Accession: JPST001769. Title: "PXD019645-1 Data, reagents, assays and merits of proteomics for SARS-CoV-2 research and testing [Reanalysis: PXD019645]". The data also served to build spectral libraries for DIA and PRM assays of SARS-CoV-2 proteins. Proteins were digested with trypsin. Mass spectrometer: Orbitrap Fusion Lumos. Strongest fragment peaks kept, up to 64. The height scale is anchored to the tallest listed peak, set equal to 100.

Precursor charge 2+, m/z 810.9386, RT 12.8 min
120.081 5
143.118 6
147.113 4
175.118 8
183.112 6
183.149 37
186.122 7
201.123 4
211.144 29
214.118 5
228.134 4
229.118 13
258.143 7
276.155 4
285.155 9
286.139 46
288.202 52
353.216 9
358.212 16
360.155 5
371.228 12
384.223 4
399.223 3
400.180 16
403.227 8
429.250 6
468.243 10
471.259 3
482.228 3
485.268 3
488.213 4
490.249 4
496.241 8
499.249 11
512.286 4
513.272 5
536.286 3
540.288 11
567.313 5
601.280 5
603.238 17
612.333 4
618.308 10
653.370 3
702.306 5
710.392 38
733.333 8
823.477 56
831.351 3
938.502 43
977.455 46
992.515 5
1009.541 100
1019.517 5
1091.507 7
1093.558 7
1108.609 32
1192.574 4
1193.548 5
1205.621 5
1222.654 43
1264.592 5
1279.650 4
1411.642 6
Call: IDGLNVADIGLHDLR (99%)
PTMs: none; Molecular formula: C70H117N21O23; Theoretical neutral mass: 1619.8631 Da; Error: -0.3 ppm; Matched intensity: 63%; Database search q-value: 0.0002
Peaks accounted for: 175.118 -> y1, 288.202 -> y2, 403.227 -> y3, 540.288 -> y4, 653.370 -> y5, 710.392 -> y6, 823.477 -> y7, 938.502 -> y8, 1009.541 -> y9, 1108.609 -> y10, 1222.654 -> y11, 229.118 -> b2, 286.139 -> b3, 399.223 -> b4, 612.333 -> b6, 992.515 -> y9-NH3, 1205.621 -> y11-NH3, 496.241 -> b5-NH3, 201.123 -> a2, 258.143 -> a3, 371.228 -> a4, 186.122 -> int. NV-CO, 214.118 -> int. NV, 228.134 -> int. LN, 285.155 -> int. GLN, 384.223 -> int. GLNV, 400.180 -> int. DGLN